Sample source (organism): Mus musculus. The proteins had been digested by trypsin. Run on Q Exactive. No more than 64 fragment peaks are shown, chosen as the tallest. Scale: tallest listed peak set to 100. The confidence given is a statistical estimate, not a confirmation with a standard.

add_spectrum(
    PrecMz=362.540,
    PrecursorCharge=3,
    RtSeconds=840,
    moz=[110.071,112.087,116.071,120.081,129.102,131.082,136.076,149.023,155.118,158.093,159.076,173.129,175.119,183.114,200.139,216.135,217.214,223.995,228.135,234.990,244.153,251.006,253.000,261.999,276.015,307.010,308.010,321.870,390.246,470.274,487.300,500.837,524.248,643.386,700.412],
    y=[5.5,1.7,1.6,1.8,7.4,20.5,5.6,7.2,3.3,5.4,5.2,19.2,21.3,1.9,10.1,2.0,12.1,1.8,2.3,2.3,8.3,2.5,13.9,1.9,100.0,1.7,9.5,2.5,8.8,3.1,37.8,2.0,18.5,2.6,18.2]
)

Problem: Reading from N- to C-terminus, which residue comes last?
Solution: Arginine, i.e. R.

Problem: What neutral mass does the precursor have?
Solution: Using (m/z − 1.00728) × 3, the mass is 1084.598 Da.

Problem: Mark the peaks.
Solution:
| m/z | ion |
|---|---|
| 175.119 | y_1 +R |
| 390.246 | y_3 +SK |
| 487.300 | y_4 +P |
| 244.153 | y_4 2+ |
| 643.386 | y_6 +GV |
| 700.412 | y_7 +G |
| 159.076 | b_2 +SA |
| 158.093 | y_1-NH3 |
| 470.274 | y_4-NH3 |
| 131.082 | a_2 |
| 228.135 | LGG internal |
| 112.087 | immonium R-NH3 |

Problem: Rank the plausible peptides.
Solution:
#1 SANLGGVPSKR | 0.99